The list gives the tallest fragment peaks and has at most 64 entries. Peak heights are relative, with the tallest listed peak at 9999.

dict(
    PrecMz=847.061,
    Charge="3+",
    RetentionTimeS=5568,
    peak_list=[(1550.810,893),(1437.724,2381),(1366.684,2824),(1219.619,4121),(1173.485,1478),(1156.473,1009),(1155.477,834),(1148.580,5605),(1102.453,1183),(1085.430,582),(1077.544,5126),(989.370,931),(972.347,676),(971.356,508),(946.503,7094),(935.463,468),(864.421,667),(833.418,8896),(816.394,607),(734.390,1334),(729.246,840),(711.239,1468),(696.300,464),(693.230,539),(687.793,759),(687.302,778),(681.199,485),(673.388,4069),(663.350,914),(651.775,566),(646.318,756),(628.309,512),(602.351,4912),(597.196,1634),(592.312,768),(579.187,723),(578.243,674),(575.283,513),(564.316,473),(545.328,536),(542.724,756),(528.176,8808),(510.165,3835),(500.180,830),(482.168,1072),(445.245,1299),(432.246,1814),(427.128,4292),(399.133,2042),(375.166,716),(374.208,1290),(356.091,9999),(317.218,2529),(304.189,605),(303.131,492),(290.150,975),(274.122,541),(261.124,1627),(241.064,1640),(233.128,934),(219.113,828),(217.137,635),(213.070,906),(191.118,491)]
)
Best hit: C(pyrocam)PDATSNPYLAFAAMLC(cam)AGIDGIK (fair, 75%)
Precursor neutral mass: 2538.161 Da
Annotated peaks: 317.218 [y3] | 432.246 [y4] | 545.328 [y5] | 602.351 [y6] | 673.388 [y7] | 833.418 [y8] | 946.503 [y9] | 1077.544 [y10] | 1148.580 [y11] | 1219.619 [y12] | 1366.684 [y13] | 1437.724 [y14] | 1550.810 [y15] | 241.064 [b2] | 356.091 [b3] | 427.128 [b4] | 528.176 [b5] | 729.246 [b7] | 989.370 [b9] | 1102.453 [b10] | 1173.485 [b11] | 816.394 [y8-NH3] | 510.165 [b5-H2O] | 597.196 [b6-H2O] | 711.239 [b7-H2O] | 971.356 [b9-H2O] | 972.347 [b9-NH3] | 1085.430 [b10-NH3] | 1155.477 [b11-H2O] | 213.070 [a2] | 399.133 [a4] | 500.180 [a5] | 191.118 [internal AF-CO] | 219.113 [internal AF] | 233.128 [internal PY-CO] | 261.124 [internal PY] | 274.122 [internal LC(cam)] | 290.150 [internal AFA] | 303.131 [internal TSN] | 374.208 [internal PYL] | 375.166 [internal NPY] | 445.245 [internal PYLA] | 592.312 [internal PYLAF] | 663.350 [internal PYLAFA] | 1156.473 [b11-H2O M+1]

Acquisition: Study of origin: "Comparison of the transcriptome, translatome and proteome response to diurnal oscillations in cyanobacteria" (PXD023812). Sample source (organism): Synechocystis sp. PCC 6803 substr. GT-I. Sample details: strain: PCC 6803 substrain GT-I; material: cells; medium: BG-11; setting: turbidostat photobioreactor, artificial day-night light regime, 7% CO2. The protease here was trypsin. Instrument and fragmentation method: Q Exactive HF, HCD.